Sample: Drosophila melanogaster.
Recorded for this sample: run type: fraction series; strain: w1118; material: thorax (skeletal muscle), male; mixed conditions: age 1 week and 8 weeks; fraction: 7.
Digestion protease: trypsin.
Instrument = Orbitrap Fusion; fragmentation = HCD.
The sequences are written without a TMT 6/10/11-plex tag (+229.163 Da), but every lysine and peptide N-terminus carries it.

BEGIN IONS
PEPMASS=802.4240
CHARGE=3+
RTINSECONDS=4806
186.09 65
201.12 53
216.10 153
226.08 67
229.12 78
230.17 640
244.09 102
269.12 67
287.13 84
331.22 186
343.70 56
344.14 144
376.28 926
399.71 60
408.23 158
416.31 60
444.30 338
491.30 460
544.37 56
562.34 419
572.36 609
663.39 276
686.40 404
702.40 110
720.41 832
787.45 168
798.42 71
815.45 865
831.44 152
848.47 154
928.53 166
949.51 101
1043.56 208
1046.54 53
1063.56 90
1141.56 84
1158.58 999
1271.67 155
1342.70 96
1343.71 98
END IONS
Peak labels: 376.28 is y1, 491.30 is y2, 562.34 is y3, 663.39 is y4, 720.41 is y5, 848.47 is y6, 949.51 is y7, 1063.56 is y8, 331.22 is b1, 444.30 is b2, 572.36 is b3, 686.40 is b4, 815.45 is b5, 928.53 is b6, 1043.56 is b7, 1158.58 is b8, 1271.67 is b9, 1342.70 is b10, 702.40 is y5-H2O, 831.44 is y6-NH3, 1046.54 is y8-NH3, 798.42 is b5-NH3, 1141.56 is b8-NH3, 416.31 is a2, 544.37 is a3, 787.45 is a5, 186.09 is internal AN, 201.12 is internal LD-CO, 216.10 is internal NT, 226.08 is internal NE-H2O, 229.12 is internal LD, 244.09 is internal NE, 269.12 is internal ANT-H2O, 287.13 is internal ANT, 344.14 is internal LDD, 230.17 is cleaved tag, 1343.71 is b10 isotope
Leading candidate: TLQNELDDLANTQGTADK 99%
Molecular formula: C95[13C]8H171N25[15N]2O38
Theoretical neutral mass: 2404.2487 Da
Mass error: +0.6 ppm
Cleavages seen: 17 of 17
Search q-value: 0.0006